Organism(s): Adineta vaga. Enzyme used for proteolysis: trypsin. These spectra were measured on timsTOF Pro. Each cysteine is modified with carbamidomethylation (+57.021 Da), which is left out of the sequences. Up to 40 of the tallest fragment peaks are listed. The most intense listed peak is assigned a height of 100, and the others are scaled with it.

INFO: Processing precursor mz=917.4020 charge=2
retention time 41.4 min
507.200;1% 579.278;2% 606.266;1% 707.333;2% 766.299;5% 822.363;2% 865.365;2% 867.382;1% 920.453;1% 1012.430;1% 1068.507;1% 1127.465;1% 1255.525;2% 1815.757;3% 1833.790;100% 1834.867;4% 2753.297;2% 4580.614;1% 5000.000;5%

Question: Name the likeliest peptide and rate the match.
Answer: TKDYAQDFVCVCDGR
Confidence: 0.99
Could also be: none in contention

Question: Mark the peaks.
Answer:
* 1833.790 = precursor
* 766.299 = y6
* 1255.525 = y10
* 822.363 = b7
* 865.365 = y7
* 579.278 = b5
* 707.333 = b6
* 1012.430 = y8
* 1068.507 = b9
* 507.200 = y4
* 606.266 = y5
* 1127.465 = y9

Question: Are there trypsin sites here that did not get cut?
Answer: Yes; the enzyme missed 1, after K2.

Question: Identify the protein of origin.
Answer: Uncharacterized protein (EDS130_LOCUS16113, A0A814IKA3, Adineta ricciae), residues 948 to 962 (shared; other genes: 3).

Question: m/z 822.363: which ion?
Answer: For m/z 822.363, the assignment is b7: the first 7 residues (TKDYAQD), charge 1+.